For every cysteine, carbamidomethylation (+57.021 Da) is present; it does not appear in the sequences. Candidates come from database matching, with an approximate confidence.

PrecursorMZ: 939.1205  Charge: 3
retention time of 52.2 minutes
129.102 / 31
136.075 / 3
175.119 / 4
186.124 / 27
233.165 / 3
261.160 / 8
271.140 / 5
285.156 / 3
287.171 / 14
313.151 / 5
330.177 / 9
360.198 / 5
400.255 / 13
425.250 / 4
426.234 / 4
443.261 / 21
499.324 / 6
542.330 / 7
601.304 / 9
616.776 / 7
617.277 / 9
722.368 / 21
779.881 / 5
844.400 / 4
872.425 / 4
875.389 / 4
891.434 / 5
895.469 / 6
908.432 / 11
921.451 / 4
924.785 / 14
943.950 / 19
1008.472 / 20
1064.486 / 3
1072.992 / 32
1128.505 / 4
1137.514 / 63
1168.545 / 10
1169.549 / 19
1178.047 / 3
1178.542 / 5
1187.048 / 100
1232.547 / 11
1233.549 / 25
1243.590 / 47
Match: [+43.0058]-TGKIVEEEAQEDLEGLRGSQNEGAGR
Certainty: very high, 99%
Other contenders: -
Modified residues: carbamylation on the N-terminus
Molecular formula: C113H187N37O47
Error: +0.6 ppm
Cleavages seen: 14 of 25
Species: Homo sapiens
Neutral mass: 2814.340 Da
Order taken from the database: T1-K3, L13-E14, G15-R17, G18-E22, G23-G25
Peak assignments: [(175.12, "y(1)"), (186.12, "int. GK"), (313.15, "b(3)-17"), (330.18, "b(3)"), (360.20, "y(4)"), (425.25, "b(4)-18"), (426.23, "b(4)-17"), (443.26, "b(4)"), (542.33, "b(5)"), (601.30, "y(12)^2"), (722.37, "y(14)^2"), (779.88, "y(15)^2"), (844.40, "y(16)^2"), (875.39, "y(9)"), (908.43, "y(17)^2"), (943.95, "y(18)^2"), (1008.47, "y(19)^2"), (1064.49, "y(20)-17^2"), (1072.99, "y(20)^2"), (1128.51, "y(21)-18^2"), (1137.51, "y(21)^2"), (1178.05, "y(22)-18^2"), (1178.54, "y(22)-17^2"), (1187.05, "y(22)^2"), (1243.59, "y(23)^2")]

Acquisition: Sample source (organism): Homo sapiens. Sample details: clinical group: histologically normal; time: adult; material: natural killer cells; extract: basic reversed-phase peptide fractionation; method: basic reversed-phase fractionation, LTQ Orbitrap Elite; fraction: 02. The protease here was trypsin. The technique used to fragment the peptides was HCD.